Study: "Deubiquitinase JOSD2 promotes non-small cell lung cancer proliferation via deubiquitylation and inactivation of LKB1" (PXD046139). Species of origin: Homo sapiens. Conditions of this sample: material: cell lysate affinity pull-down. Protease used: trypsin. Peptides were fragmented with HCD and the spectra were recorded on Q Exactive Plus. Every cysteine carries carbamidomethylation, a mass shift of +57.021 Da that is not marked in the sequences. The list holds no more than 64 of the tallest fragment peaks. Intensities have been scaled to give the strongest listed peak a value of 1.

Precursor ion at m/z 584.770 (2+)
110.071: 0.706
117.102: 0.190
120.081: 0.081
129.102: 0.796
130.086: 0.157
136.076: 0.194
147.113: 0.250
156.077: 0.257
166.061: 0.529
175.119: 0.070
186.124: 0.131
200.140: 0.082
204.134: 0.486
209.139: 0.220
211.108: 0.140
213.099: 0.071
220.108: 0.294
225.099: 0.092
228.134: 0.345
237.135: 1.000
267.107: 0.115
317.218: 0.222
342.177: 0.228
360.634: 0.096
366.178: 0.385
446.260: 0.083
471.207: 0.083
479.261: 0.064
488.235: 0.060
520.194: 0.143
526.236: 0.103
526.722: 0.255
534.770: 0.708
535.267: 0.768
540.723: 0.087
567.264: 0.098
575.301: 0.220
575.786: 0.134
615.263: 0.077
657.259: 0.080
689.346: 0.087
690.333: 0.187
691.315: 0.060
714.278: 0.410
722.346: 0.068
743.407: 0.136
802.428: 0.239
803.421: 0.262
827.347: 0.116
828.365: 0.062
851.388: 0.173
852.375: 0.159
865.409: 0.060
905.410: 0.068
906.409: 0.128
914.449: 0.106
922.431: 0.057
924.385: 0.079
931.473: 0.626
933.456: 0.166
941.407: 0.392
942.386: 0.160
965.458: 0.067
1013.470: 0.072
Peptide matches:
* VQNIGHCFGH, confident
Chemical formula: C50H73N17O14S
Explained intensity: 24%
Backbone bonds with an ion: 7 of 9
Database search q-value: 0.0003
Protein's organism: Homo sapiens
Neutral mass: 1167.525 Da
Peptide ends: one end was not made by the enzyme
Residues whose order the peaks leave open: V1-Q2, C7-F8
Ions assigned:
- imm H, 110.071
- imm F, 120.081
- y1, 156.077
- a2, 200.140
- b2-NH3, 211.108
- y2, 213.099
- b2, 228.134
- b3, 342.177
- y8²⁺, 471.207
- y4, 520.194
- y9-NH3²⁺, 526.722
- y5, 657.259
- y6, 714.278
- y8-NH3, 924.385
- y8, 941.407
- b9, 1013.470